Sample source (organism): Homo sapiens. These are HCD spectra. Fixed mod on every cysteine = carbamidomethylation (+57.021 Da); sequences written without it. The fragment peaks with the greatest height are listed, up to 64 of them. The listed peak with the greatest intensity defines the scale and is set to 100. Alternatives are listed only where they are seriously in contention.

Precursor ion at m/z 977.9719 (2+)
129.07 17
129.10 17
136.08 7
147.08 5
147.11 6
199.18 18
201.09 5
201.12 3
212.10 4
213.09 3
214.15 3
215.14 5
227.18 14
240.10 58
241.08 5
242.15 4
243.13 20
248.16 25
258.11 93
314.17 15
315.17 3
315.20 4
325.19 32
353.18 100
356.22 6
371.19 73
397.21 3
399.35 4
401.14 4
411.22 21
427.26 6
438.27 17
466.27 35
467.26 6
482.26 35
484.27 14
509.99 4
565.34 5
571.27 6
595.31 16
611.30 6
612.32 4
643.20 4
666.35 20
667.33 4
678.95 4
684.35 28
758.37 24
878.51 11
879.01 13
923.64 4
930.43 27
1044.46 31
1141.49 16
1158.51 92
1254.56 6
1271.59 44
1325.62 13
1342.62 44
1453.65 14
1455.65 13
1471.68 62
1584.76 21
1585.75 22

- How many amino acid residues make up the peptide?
  17 amino acid residues.

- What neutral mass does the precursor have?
  (m/z − 1.00728) × 2 = 1953.929 Da.

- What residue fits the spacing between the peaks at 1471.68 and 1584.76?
  Between the peaks lies a gap of 113.08, matching leucine or isoleucine (L/I), for which the residue mass is 113.08.

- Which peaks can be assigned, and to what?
  147.11 -> y1 +K; 248.16 -> y2 +T; 411.22 -> y3 +Y; 482.26 -> y4 +A; 611.30 -> y5 +E; 758.37 -> y6 +F; 930.43 -> y8 +GD; 1044.46 -> y9 +N; 1158.51 -> y10 +N; 1271.59 -> y11 +I; 1342.62 -> y12 +A; 1471.68 -> y13 +E; 1584.76 -> y14 +I; 258.11 -> b2 +EQ; 371.19 -> b3 +L; 484.27 -> b4 +I; 684.35 -> b6 +EA; 129.10 -> y1-18; 1141.49 -> y10-17; 1254.56 -> y11-17; 1325.62 -> y12-17; 1453.65 -> y13-18; 240.10 -> b2-18; 241.08 -> b2-17; 353.18 -> b3-18; 466.27 -> b4-18; 467.26 -> b4-17; 595.31 -> b5-18; 666.35 -> b6-18; 667.33 -> b6-17; 199.18 -> int LI-28; 201.09 -> int EA; 214.15 -> int QL-28; 215.14 -> int IE-28; 227.18 -> int LI; 242.15 -> int QL; 243.13 -> int IE; 314.17 -> int IEA; 356.22 -> int LIE; 401.14 -> int NNGD; 427.26 -> int LIEA; 136.08 -> imm Y; 1585.75 -> y14 isotope

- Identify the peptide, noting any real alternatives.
  EQLIEAINNGDFEAYTK
ID confidence: confident, 99%

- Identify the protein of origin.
  Calcium/calmodulin-dependent protein kinase type II subunit delta (CAMK2D, Q13557), residues 355 to 371 (other genes whose proteins hold it: 1).

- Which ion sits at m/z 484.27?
  The peak at m/z 484.27 is assigned to b4, which represents the first 4 residues (EQLI), charge 1+.